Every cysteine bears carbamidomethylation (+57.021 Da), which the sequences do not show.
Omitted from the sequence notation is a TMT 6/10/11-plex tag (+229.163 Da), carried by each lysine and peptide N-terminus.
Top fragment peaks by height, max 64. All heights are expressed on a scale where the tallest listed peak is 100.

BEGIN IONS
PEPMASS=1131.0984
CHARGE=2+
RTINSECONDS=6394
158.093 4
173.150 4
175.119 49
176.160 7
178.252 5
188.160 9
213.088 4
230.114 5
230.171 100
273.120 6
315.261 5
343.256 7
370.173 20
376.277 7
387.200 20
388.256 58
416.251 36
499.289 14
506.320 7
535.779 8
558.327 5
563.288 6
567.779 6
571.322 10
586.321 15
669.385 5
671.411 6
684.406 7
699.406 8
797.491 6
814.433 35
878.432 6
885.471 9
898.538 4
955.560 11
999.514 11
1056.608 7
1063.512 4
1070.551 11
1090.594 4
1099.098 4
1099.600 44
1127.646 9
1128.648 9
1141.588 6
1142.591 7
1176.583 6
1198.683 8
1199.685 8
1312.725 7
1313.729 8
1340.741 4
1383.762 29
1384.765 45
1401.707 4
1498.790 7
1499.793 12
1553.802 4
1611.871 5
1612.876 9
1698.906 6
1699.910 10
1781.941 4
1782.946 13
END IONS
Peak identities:
175.119: y1
387.200: y3
571.322: y5
684.406: y6
797.491: y7
898.538: y8
955.560: y9
1056.608: y10
1127.646: y11
1198.683: y12
1312.725: y13
1383.762: y14
1498.790: y15
1611.871: y16
1698.906: y17
416.251: b1
563.288: b2
878.432: b5
1063.512: b7
158.093: y1-NH3
273.120: y2-NH3
370.173: y3-NH3
1781.941: y18-CH4SO
499.289: b2-CH4SO
586.321: b3-CH4SO
699.406: b4-CH4SO
814.433: b5-CH4SO
885.471: b6-CH4SO
999.514: b7-CH4SO
1070.551: b8-CH4SO
1141.588: b9-CH4SO
388.256: a1
1099.098: precursor-CH4SO²⁺
230.114: int ATG
230.171: intact tag
1128.648: y11 M+1
1142.591: b9-CH4SO M+1
1199.685: y12 M+1
1313.729: y13 M+1
1384.765: y14 M+1
1499.793: y15 M+1
1612.876: y16 M+1
1699.910: y17 M+1
Potential peptides:
  WM(ox)SLDANAATGTIIALPDR [very high, 99%]
Monoisotopic mass: 2260.1725 Da; Matched intensity: 80%; Bond coverage: 16 of 18; Protein: Small ribosomal subunit protein uS4 (rpsD, B8G1Z3); Species: Desulfitobacterium hafniense; Observed mass: 2260.182 Da; Order not fixed by the main ion series: A15-L16, P17-D18

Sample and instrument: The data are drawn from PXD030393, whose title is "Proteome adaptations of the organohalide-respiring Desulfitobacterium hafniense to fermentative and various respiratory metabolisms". The sample originates from Desulfitobacterium hafniense DCB-2. Experimental condition: strain: DCB-2; material: cells; extract: OFF-Gel peptide fraction; fraction: 01. The enzyme used for digestion was trypsin. Measured on Orbitrap Fusion Lumos (HCD).